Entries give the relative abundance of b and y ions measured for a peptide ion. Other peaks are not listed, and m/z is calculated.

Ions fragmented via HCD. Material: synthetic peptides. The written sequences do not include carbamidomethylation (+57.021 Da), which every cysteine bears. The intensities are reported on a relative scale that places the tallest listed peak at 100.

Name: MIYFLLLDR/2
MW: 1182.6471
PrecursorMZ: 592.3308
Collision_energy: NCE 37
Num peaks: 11
175.1190 48 y1
245.1318 40 b2
290.1459 7 y2
403.2299 14 y3
408.1952 9 b3
516.3140 32 y4
555.2635 1 b4
629.3981 49 y5
776.4665 56 y6
939.5298 100 y7
1052.6139 12 y8

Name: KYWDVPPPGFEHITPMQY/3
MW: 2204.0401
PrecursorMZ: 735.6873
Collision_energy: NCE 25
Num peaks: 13
182.0812 100 y1
310.1397 18 y2
395.2001 8 b6^2+
509.7368 3 y8^2+
538.2330 12 y4
692.3402 35 b5
727.3486 24 b12^2+
783.8906 11 b13^2+
789.3930 6 b6
834.4145 55 b14^2+
882.9409 8 b15^2+
948.4611 55 b16^2+
1012.4904 38 b17^2+

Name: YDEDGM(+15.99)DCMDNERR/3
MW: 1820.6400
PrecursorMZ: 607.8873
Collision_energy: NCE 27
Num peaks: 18
166.1137 2 y2^2+
175.1190 1 y1
279.0975 40 b2
287.6564 3 y4^2+
331.2201 4 y2
345.1699 1 y5^2+
408.1401 5 b3
410.6902 1 y6^2+
490.7055 13 y7^2+
523.1671 4 b4
548.2189 10 y8^2+
574.3056 5 y4
621.7366 4 y9^2+
650.2474 47 y10^2+
707.7609 45 y11^2+
772.2822 100 y12^2+
829.7956 94 y13^2+
980.4037 2 y7

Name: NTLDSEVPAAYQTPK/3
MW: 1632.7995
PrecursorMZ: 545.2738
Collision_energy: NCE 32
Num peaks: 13
147.1128 15 y1
216.0979 54 b2
244.1656 15 y2
329.1819 14 b3
438.2347 56 y8^2+
444.2089 30 b4
531.2409 15 b5
660.2835 34 b6
707.3723 8 y6
709.8618 2 y13^2+
759.3519 12 b7
760.3856 100 y14^2+
778.4094 9 y7

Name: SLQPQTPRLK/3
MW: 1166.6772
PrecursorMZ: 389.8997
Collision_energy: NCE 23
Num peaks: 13
147.1128 1 y1
201.1234 19 b2
257.1790 1 y4^2+
307.7029 2 y5^2+
329.1819 5 b3
371.7321 2 y6^2+
420.2585 100 y7^2+
484.2878 23 y8^2+
513.3508 8 y4
540.8298 2 y9^2+
614.3984 7 y5
742.4570 3 y6
839.5098 1 y7

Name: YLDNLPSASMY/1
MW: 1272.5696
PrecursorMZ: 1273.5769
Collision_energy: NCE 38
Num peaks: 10
182.0812 22 y1
277.1547 100 b2
313.1216 42 y2
392.1816 88 b3
400.1537 6 y3
471.1908 4 y4
506.2245 44 b4
558.2228 4 y5
619.3086 36 b5
655.2756 34 y6

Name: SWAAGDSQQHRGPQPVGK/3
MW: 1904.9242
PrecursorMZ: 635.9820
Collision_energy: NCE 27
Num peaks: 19
147.1128 1 y1
204.1343 1 y2
274.1186 22 b2
345.1557 8 b3
400.2554 2 y4
416.1928 1 b4
488.2778 1 y9^2+
659.8524 6 y12^2+
682.3882 1 y7
717.3658 5 y13^2+
745.8766 27 y14^2+
753.8453 1 b14^2+
781.3951 37 y15^2+
816.9137 100 y16^2+
838.4894 1 y8
851.9059 1 b16^2+
880.4166 1 b17^2+
909.9534 1 y17^2+
975.5483 1 y9

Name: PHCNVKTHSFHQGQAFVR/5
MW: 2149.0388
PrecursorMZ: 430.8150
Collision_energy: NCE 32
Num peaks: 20
175.1190 66 y1
235.1190 54 b2
274.1874 93 y2
395.1496 7 b3
419.2054 7 b7^2+
421.2558 100 y3
449.2121 20 b11^3+
487.7349 12 b8^2+
491.8983 10 b12^3+
492.2929 62 y4
510.9055 36 b13^3+
545.2831 9 y9^2+
553.5917 15 b14^3+
604.7851 7 b10^2+
608.2609 9 b5
620.3515 13 y5
657.3286 11 y11^2+
659.3163 9 b17^3+
673.3146 17 b11^2+
677.3729 15 y6

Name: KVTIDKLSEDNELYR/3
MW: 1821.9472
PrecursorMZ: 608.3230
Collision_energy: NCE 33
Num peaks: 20
175.1190 100 y1
228.1707 16 b2
329.2183 7 b3
338.1823 22 y2
451.2664 21 y3
557.3293 9 b5
565.3086 6 b10^2+
580.3090 21 y4
633.8199 18 y10^2+
685.4243 7 b6
691.3333 17 y11^2+
694.3519 36 y5
747.8754 14 y12^2+
798.3992 50 y13^2+
809.3788 31 y6
847.9334 35 y14^2+
938.4214 22 y7
1025.4534 81 y8
1138.5375 34 y9
1381.6594 10 y11

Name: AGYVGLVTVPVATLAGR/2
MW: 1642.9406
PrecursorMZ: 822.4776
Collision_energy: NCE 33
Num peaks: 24
129.0659 1 b2
175.1190 3 y1
232.1404 2 y2
292.1292 36 b3
303.1775 2 y3
391.1976 8 b4
392.7374 1 y8^2+
416.2616 3 y4
442.2716 1 y9^2+
448.2191 14 b5
517.3093 3 y5
561.3031 21 b6
588.3464 3 y6
660.3715 6 b7
687.4148 2 y7
761.4192 3 b8
784.4676 100 y8
860.4876 1 b9
883.5359 24 y9
984.5837 78 y10
1083.6521 49 y11
1196.7361 11 y12
1253.7576 39 y13
1352.8260 2 y14

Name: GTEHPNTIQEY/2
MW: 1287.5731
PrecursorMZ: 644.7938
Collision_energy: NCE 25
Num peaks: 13
182.0812 39 y1
311.1237 9 y2
369.1643 2 b7^2+
425.1779 8 b4
425.7063 5 b8^2+
439.1823 9 y3
489.7356 10 b9^2+
554.2569 12 b10^2+
636.2736 7 b6
737.3213 19 b7
850.4053 51 b8
978.4639 100 b9
1107.5065 26 b10

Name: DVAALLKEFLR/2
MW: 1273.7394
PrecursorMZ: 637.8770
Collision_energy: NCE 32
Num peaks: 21
175.1190 34 y1
215.1026 50 b2
286.1397 100 b3
288.2030 5 y2
357.1768 83 b4
403.2502 5 y6^2+
435.2714 18 y3
459.7922 18 y7^2+
470.2609 29 b5
495.3108 39 y8^2+
530.8293 67 y9^2+
564.3140 39 y4
580.3635 37 y10^2+
583.3450 7 b6
692.4090 79 y5
805.4930 96 y6
840.4825 5 b8
918.5771 74 y7
987.5510 4 b9
989.6143 45 y8
1060.6514 33 y9

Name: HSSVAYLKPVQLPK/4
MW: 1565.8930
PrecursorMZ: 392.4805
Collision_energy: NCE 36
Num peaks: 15
147.1128 27 y1
225.0982 61 b2
244.1656 100 y2
312.1302 29 b3
341.2183 5 y6^2+
357.2496 13 y3
405.2658 6 y7^2+
411.1987 37 b4
482.2358 16 b5
485.3082 6 y4
584.3766 6 y5
645.2991 3 b6
681.4294 48 y6
758.3832 2 b7
809.5244 6 y7